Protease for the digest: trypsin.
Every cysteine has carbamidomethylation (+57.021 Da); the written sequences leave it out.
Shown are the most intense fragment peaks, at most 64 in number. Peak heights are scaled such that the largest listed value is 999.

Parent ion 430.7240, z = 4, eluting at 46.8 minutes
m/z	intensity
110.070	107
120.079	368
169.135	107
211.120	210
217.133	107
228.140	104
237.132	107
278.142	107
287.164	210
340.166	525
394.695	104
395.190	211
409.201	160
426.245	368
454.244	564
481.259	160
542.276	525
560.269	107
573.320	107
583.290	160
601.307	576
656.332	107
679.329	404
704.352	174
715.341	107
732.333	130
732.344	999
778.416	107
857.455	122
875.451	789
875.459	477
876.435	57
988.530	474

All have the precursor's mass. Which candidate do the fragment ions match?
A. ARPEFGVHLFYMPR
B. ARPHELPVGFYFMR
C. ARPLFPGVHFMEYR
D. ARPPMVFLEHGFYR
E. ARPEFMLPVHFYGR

ARPEFMLPVHFYGR, listed as E.

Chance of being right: 0.99
Matched peaks: 395.190: y3+ | 542.276: y4+ | 679.329: y5+ | 340.166: y5++ | 778.416: y6+ | 875.451: y7+ | 988.530: y8+ | 228.140: b2+ | 454.244: b4+ | 601.307: b5+ | 732.344: b6+ | 211.120: b2-NH3+ | 583.290: b5-H2O+ | 715.341: b6-NH3+ | 426.245: a4+ | 573.320: a5+ | 704.352: a6+ | 237.132: internal VH | 481.259: internal PVHF | 110.070: H immonium | 120.079: F immonium